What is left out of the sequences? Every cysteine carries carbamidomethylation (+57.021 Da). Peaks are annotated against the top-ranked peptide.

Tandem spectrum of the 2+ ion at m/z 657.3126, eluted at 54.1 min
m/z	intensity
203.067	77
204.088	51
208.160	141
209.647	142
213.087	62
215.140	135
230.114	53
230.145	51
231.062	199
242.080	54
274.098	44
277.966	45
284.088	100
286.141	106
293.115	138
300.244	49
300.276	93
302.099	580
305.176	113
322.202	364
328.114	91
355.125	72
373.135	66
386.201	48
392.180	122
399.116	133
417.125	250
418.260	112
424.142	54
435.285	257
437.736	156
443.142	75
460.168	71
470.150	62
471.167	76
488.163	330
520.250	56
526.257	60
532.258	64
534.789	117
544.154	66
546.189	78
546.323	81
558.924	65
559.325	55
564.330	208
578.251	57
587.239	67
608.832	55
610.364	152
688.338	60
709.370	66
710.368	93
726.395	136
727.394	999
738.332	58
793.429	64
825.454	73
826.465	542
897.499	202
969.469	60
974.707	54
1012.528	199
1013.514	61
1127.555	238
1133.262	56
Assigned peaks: 208.16 -> y2+ +GK(+4.03), 322.20 -> y3+ +N, 435.29 -> y4+ +L, 564.33 -> y5+ +E, 727.39 -> y6+ +Y, 826.47 -> y7+ +V, 897.50 -> y8+ +A, 1012.53 -> y9+ +D, 1127.56 -> y10+ +D, 302.10 -> b3+ +DAD, 417.13 -> b4+ +D, 488.16 -> b5+ +A, 305.18 -> y3-NH3+, 418.26 -> y4-NH3+, 546.32 -> y5-H2O+, 710.37 -> y6-NH3+, 284.09 -> b3-H2O+, 399.12 -> b4-H2O+, 470.15 -> b5-H2O+, 460.17 -> a5+, 203.07 -> internal-DD-CO, 231.06 -> internal-DD, 286.14 -> internal-DAV, 293.12 -> internal-YE, 373.14 -> internal-ADDA, 392.18 -> internal-VYE
Possible identities:
  DADDAVYELNGK(+4.03) 0.99
Modifications: a SILAC label on K12 | Molecular formula: C55H80[2H]4N14O23 | Calculated mass: 1312.6085 Da | Precursor mass error: +1.6 ppm | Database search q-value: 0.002 | Precursor neutral mass: 1312.611 Da

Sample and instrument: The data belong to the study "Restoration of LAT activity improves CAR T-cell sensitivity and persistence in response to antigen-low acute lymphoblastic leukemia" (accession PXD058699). The sample comes from Homo sapiens. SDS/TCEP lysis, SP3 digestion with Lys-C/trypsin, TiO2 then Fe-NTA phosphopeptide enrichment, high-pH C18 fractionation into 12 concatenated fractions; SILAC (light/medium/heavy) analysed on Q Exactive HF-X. Recorded for this sample: strain: Jurkat (CD22BBz CAR clone) co-incubated with NALM6; material: cells; time: 15 min co-incubation; extract: phosphopeptides (TiO2 and Fe-NTA enrichment); fraction: high pH fraction 5. Digest: trypsin. Fragmentation by HCD; spectra measured on Q Exactive HF-X.